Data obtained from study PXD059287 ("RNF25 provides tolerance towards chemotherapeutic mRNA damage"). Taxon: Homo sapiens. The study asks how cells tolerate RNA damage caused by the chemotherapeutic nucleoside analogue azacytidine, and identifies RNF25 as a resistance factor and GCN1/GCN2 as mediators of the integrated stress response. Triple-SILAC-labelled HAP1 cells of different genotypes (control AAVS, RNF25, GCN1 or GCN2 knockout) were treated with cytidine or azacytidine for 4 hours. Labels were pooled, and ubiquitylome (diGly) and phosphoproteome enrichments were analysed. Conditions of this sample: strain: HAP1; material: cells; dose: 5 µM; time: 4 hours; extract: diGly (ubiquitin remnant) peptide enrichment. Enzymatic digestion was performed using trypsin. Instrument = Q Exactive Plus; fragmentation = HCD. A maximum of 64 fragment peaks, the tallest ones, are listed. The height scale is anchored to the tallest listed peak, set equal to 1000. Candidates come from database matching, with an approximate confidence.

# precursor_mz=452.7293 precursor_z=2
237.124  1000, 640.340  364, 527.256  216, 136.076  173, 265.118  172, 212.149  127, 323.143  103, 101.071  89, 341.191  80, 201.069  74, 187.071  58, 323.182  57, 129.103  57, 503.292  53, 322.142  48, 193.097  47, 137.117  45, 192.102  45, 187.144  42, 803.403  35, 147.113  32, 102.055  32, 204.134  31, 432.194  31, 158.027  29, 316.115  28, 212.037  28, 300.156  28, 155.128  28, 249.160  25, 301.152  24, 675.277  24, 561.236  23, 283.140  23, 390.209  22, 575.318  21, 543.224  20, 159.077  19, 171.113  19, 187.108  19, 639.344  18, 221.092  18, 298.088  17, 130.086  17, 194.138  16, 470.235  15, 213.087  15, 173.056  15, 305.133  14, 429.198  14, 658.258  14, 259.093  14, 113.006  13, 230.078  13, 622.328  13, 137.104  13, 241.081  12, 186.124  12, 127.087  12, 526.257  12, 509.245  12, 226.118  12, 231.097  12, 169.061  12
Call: TYLGEEGK[+8.0142] (prob. 99%)
Modifications: a heavy SILAC label on K8 | Intensity explained: 70% | Bond coverage: 7 of 7 | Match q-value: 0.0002 | Protein match: N-terminal Xaa-Pro-Lys N-methyltransferase 1 (NTMT1, Q9BV86) | Residues: 102-109 | Stretches of unproven order: none
Fragment assignments: 102.055 = immonium E; 136.076 = immonium Y; 137.117 = y1-H2O; 155.128 = y1; 159.077 = internal-GE-CO; 169.061 = internal-GE-H2O; 171.113 = internal-LG; 187.071 = internal-GE; 194.138 = y2-H2O; 212.149 = y2; 231.097 = internal-EE-CO; 237.124 = a2; 241.081 = internal-EE-H2O; 259.093 = internal-EE; 265.118 = b2; 300.156 = internal-LGE; 316.115 = internal-GEE; 323.182 = y3-H2O; 341.191 = y3; 429.198 = internal-LGEE; 470.235 = y4; 509.245 = y5-H2O; 527.256 = y5; 622.328 = y6-H2O; 640.340 = y6; 803.403 = y7